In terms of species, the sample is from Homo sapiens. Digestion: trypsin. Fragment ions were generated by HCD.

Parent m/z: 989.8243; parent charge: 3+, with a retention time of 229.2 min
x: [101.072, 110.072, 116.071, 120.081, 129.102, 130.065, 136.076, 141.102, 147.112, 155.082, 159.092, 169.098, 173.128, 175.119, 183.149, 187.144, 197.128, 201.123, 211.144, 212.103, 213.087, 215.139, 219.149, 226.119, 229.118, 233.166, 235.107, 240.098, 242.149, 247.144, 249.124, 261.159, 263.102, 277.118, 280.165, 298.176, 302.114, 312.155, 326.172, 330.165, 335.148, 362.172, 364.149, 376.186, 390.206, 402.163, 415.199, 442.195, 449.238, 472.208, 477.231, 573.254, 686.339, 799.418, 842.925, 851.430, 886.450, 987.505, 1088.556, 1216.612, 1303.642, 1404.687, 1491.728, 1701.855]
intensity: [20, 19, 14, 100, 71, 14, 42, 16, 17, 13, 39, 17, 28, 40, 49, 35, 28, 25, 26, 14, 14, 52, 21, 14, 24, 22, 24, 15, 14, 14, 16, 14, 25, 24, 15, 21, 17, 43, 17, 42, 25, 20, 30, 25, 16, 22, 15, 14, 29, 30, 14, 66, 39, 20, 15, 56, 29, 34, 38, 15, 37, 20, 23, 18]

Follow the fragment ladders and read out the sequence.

The precursor sits at m/z 989.8243 with charge 3+, so the neutral mass is 2966.451 Da.

y series, C-terminal residue first, counted from water plus a proton (19.018):
y1 175.119: +156.101 = R
y2 335.148: +160.029 = C(+57.02)
y3 472.208: +137.060 = H
y4 573.254: +101.046 = T
y5 686.339: +113.085 = L/I
y6 799.418: +113.079 = L/I
y7 886.450: +87.032 = S
y8 987.505: +101.055 = T
y9 1088.556: +101.051 = T
y10 1216.612: +128.056 = Q
y11 1303.642: +87.030 = S
y12 1404.687: +101.045 = T
y13 1491.728: +87.041 = S
y15 1701.855: +210.127 = a gap consistent with L/I + P
Step from the last y ion to MH+: 1265.60 = unidentified residues

Reading from the N-terminal end, the b series starts at a proton (1.007):
b2 215.139: +214.132 = a gap consistent with L/I + T
b3 330.165: +115.026 = D
b4 477.231: +147.066 = F

b 477.231 plus y 1701.855 differs from the neutral mass plus two protons by 789.38 = unidentified residues

Result: {214.132}DF{789.38}{210.127}STSQTTSLLTHC[Carbamidomethyl]R, incomplete where a mass is shown. I and L are not distinguished.

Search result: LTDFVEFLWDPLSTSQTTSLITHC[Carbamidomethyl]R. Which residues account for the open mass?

214.132: LT, 214.132 by calculation
789.38: VEFLWD, 789.370 by calculation
210.127: PL, 210.137 by calculation
Its calculated mass is 2966.448 Da, and the precursor gives 2966.451.

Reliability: near certain
Identified fragments: 175.119 [y1], 335.148 [y2], 472.208 [y3], 573.254 [y4], 686.339 [y5], 799.418 [y6], 886.450 [y7], 987.505 [y8], 1088.556 [y9], 1216.612 [y10], 1303.642 [y11], 1404.687 [y12], 1491.728 [y13], 1701.855 [y15], 851.430 [y15(2+)], 215.139 [b2], 330.165 [b3], 477.231 [b4], 842.925 [y15-NH3(2+)], 197.128 [b2-H2O], 312.155 [b3-H2O], 187.144 [a2], 449.238 [a4], 173.128 [int LS-CO], 183.149 [int PL-CO], 201.123 [int LS], 211.144 [int PL], 213.087 [int DP], 219.149 [int FV-CO], 229.118 [int VE], 233.166 [int FL-CO], 235.107 [int DF-CO], 247.144 [int FV], 249.124 [int EF-CO], 261.159 [int FL], 263.102 [int DF], 277.118 [int EF], 280.165 [int PLS-H2O], 298.176 [int PLS], 302.114 [int WD], 326.172 [int DPL], 362.172 [int DFV], 364.149 [int TDF], 376.186 [int FVE], 415.199 [int LWD], 101.072 [Imm-Q], 110.072 [Imm-H], 120.081 [Imm-F], 159.092 [Imm-W]